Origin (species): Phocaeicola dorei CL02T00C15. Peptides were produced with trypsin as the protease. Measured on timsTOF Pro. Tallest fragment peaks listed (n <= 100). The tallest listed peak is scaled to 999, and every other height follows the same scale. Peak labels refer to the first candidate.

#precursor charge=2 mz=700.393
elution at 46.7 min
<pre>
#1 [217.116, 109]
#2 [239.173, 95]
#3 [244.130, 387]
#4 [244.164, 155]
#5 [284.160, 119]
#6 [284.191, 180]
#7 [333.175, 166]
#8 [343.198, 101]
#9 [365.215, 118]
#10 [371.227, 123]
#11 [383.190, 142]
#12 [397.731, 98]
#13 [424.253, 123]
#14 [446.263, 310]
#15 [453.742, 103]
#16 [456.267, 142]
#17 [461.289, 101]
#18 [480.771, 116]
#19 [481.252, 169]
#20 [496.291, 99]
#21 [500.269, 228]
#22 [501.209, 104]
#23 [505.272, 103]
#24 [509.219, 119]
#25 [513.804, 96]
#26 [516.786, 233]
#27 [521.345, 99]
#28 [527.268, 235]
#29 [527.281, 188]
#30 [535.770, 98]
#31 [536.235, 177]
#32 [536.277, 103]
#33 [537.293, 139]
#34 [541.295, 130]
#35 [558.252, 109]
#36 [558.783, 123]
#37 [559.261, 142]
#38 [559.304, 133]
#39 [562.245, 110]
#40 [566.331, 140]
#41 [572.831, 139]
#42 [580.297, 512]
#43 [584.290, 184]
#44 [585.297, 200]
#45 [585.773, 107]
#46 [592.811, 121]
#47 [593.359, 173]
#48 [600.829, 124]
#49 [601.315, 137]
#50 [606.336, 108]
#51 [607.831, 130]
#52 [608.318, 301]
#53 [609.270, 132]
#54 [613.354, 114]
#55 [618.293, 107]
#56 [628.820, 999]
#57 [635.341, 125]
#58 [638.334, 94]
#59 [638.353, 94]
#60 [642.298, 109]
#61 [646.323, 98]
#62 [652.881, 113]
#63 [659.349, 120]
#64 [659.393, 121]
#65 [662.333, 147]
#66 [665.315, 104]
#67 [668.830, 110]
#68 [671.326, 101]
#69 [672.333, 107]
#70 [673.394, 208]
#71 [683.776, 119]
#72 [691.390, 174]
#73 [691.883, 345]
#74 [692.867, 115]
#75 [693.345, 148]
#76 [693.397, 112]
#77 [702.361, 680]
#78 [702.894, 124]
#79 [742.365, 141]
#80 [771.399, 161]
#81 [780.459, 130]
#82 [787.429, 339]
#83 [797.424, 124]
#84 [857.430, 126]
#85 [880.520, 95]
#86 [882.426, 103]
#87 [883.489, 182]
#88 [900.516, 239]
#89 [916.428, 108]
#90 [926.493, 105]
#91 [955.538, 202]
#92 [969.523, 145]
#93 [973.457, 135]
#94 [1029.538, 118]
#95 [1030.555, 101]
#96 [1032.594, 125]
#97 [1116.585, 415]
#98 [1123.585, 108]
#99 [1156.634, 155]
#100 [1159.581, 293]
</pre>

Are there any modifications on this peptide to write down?
None.

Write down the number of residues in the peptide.
Length: 13 residues.

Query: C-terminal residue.
Lysine, symbol K.

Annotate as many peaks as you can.
333.18 -> y3 +ADK; 446.26 -> y4 +I; 787.43 -> y7 +NNI; 900.52 -> y8 +L; 1116.59 -> y10 +SE; 371.23 -> b4; 500.27 -> b5 +E; 613.35 -> b6 +L; 244.13 -> y2-H2O; 883.49 -> y8-NH3; 606.34 -> y11-H2O 2+; 691.39 -> precursor-H2O 2+; 691.88 -> precursor-NH3 2+

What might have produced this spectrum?
VAISELNNIIADK (confident, 99%)

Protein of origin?
Glycine--tRNA ligase (glyQS, A0AAX2R7P1), residues 490 to 502.

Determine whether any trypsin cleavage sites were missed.
There are none.